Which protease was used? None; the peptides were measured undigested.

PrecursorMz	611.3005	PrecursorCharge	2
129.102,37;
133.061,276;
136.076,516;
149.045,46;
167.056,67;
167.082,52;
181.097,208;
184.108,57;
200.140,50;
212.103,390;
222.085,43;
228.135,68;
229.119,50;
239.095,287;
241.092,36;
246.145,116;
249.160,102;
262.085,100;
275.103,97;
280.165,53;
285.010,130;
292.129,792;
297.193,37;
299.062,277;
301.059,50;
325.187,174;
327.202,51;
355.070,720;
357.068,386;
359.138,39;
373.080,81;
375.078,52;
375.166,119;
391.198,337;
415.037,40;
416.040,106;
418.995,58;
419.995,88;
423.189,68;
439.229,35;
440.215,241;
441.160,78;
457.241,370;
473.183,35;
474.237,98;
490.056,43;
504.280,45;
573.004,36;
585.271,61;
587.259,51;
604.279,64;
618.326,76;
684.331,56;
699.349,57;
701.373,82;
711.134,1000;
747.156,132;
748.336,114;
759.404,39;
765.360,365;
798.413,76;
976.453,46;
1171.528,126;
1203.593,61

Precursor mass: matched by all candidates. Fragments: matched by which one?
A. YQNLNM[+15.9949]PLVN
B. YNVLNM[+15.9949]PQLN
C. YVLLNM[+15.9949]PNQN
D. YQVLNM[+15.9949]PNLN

D fits best. The b and y ion matches total 2 for A, 3 for B, 2 for C and 10 for D.

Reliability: 0.99
Peaks accounted for: 133.061 y1; 136.076 immonium Y; 228.135 y2-H2O; 229.119 y2-NH3; 246.145 y2; 275.103 b2-NH3; 292.129 b2; 325.187 internal-PNL; 327.202 internal-VLN; 359.138 internal-NM[+15.9949]P; 391.198 b3; 439.229 y4-H2O; 440.215 y4-NH3; 457.241 y4; 473.183 internal-NM[+15.9949]PN; 474.237 internal-VLNM[+15.9949]; 504.280 b4; 604.279 y5; 618.326 b5; 748.336 b6-NH3; 765.360 b6; 798.413 b7-CH4SO; 976.453 b8